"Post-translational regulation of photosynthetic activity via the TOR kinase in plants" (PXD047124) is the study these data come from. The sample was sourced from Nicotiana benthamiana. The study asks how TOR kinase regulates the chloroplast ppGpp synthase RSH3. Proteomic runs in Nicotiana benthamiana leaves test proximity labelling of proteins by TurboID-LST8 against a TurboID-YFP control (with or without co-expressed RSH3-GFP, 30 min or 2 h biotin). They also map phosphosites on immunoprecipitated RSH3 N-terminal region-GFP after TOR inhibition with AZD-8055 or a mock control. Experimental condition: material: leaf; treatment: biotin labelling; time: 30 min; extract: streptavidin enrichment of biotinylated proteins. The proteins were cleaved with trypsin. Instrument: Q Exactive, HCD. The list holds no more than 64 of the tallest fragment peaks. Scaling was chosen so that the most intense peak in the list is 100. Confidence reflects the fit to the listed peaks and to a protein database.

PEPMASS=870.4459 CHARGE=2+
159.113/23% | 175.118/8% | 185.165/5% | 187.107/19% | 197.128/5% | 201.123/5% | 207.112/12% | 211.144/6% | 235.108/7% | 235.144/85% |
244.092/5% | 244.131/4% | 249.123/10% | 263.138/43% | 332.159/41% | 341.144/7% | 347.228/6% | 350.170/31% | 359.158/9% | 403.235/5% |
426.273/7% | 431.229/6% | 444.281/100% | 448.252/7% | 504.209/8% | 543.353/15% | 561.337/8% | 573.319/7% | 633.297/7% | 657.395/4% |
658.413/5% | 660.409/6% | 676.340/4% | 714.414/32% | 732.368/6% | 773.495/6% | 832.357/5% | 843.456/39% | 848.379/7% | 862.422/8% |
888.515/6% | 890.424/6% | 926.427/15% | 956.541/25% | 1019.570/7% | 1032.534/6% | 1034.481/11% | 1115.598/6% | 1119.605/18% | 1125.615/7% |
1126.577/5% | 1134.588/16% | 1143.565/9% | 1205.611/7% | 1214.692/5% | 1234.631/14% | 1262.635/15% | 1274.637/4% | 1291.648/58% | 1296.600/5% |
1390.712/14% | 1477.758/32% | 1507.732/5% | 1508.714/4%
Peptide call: YVSVGDYIEGNVPSLK
Reliability: very strong, 99%
Could also be: nothing close
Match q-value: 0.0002; Observed mass: 1738.877 Da; Order not shown by the fragments: Y1-V2, S14-K16
Ions assigned:
159.113	internal VS-CO
187.107	internal VS
197.128	internal VP
201.123	internal SL
235.144	a2+
244.131	internal SVG
263.138	b2+
332.159	b3-H2O+
347.228	y3+
350.170	b3+
359.158	internal SVGD
426.273	y4-H2O+
431.229	b4-H2O+
444.281	y4+
543.353	y5+
657.395	y6+
714.414	y7+
843.456	y8+
956.541	y9+
1119.605	y10+
1234.631	y11+
1274.637	y12-NH3+
1291.648	y12+
1296.600	b12+
1390.712	y13+
1477.758	y14+